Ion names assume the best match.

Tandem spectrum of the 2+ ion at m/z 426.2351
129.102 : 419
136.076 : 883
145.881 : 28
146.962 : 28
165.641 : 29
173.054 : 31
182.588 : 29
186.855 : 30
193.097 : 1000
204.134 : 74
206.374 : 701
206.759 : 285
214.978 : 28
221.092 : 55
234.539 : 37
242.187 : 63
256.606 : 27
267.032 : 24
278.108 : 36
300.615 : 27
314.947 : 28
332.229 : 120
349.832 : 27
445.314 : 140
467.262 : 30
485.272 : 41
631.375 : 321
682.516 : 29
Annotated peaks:
y1-18 129.102
imm Y 136.076
a2 193.097
y2 204.134
b2 221.092
internal LK 242.187
y3 332.229
y4 445.314
y6 631.375
Assignment: GYGELKGK
ID confidence: 99%
Modified residues: none
Precursor mass error: +0.9 ppm
Matched intensity: 67%
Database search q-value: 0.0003
Protein's organism: Pyrococcus furiosus

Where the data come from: Biological source: Pyrococcus furiosus. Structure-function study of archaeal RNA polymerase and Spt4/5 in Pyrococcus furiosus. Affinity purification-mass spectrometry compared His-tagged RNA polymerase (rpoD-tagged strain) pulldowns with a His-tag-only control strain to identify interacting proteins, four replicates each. Conditions of this sample: strain: HisOnly; material: His-tag affinity eluate from cell lysate; genotype: plasmid expressing 6xHis-tag only; treatment: pulldown bait: His-tag only (control); time: 12 hours growth; medium: half-strength SME with yeast extract, peptone, pyruvate; setting: 95 °C, anaerobic. Digestion protease: trypsin. Acquisition was done on Q Exactive HF.